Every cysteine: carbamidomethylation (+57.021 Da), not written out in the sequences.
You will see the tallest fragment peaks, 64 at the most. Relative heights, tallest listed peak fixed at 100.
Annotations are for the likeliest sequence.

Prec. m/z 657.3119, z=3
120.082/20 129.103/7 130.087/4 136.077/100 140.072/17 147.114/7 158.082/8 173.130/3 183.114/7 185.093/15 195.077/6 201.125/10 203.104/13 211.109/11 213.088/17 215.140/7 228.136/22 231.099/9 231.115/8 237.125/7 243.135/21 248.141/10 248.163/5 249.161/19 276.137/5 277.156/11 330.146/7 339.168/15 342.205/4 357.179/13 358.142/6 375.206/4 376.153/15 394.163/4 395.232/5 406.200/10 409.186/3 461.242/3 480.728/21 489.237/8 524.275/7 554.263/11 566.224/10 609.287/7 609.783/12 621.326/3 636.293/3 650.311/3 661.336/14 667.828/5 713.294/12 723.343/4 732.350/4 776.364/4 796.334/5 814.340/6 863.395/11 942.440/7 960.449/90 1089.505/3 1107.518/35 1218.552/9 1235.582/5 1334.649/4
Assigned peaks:
147.114  y1 +K
248.163  y2 +T
395.232  y3 +F
524.275  y4 +E
661.336  y5 +H
776.364  y6 +D
863.395  y7 +S
960.449  y8 +P
480.728  y8++
1107.518  y9 +F
554.263  y9++
1235.582  y10 +Q
1334.649  y11 +V
667.828  y11++
732.350  y12++ +E
231.099  b2 +ET
394.163  b3 +Y
636.293  b5 +LE
129.103  y1-H2O
130.087  y1-NH3
942.440  y8-H2O
1089.505  y9-H2O
1218.552  y10-NH3
609.287  y10-H2O++
609.783  y10-NH3++
723.343  y12-H2O++
213.088  b2-H2O
376.153  b3-H2O
489.237  b4-H2O
203.104  a2
185.093  int PS
215.140  int LE-CO
228.136  int VQ
243.135  int LE
248.141  int QF-CO
249.161  int YL-CO
276.137  int QF
277.156  int YL
339.168  int EVQ-H2O
342.205  int LEV
357.179  int EVQ
375.206  int VQF
406.200  int YLE
566.224  int PSDHE
713.294  int PSDHEF
120.082  imm. F
136.077  imm. Y
Peptide: ETYLEVQFPSDHEFTK
Estimated confidence: firm
Chemical formula: C90H128N20O30
Theoretical neutral mass: 1968.9105 Da
Neutral mass: 1968.914 Da

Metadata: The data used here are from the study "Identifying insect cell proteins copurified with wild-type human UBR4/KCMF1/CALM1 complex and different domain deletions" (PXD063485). The biological material was derived from Trichoplusia ni. Experimental condition: strain: High Five cells; material: purified recombinant human UBR4/KCMF1/CALM1 complex with copurified insect proteins; extract: HisTrap affinity and size-exclusion purification. The proteins were cleaved with trypsin. The instrument in this experiment was Orbitrap Exploris 480; ions were fragmented by HCD.